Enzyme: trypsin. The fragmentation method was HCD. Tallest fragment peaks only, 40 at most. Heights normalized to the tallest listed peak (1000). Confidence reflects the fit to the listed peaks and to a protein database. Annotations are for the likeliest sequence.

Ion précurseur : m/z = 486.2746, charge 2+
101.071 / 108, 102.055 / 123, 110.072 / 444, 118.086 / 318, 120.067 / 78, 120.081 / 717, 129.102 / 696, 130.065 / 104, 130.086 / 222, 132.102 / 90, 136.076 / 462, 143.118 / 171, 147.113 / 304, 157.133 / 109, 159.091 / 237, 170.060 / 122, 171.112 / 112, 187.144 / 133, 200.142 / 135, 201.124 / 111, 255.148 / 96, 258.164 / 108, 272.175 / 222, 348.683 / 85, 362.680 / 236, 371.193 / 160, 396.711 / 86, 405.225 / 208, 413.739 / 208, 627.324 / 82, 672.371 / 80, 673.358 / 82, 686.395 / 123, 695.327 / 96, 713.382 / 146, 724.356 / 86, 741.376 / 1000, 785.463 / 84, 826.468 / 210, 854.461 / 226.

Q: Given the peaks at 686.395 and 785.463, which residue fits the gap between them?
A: The separation is 99.068, consistent with valine (V) at residue mass 99.068.

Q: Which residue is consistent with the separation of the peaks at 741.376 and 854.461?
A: The gap amounts to 113.085; the matching residue is leucine or isoleucine (L/I) at residue mass 113.084.

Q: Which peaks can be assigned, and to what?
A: b6 = 741.376, y1 = 118.086, immonium W = 159.091, b6-NH3++ = 362.680, b7 = 854.461, a7 = 826.468, b6++ = 371.193, a6 = 713.382, y6 = 686.395, a2 = 258.164, immonium Q = 101.071, b6-NH3 = 724.356, y7 = 785.463

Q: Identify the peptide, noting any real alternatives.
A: WVRQNGIV
ID confidence: 98%

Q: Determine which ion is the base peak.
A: m/z 741.376 is labelled b6, which refers to the first 6 residues (WVRQNG), charge 1+.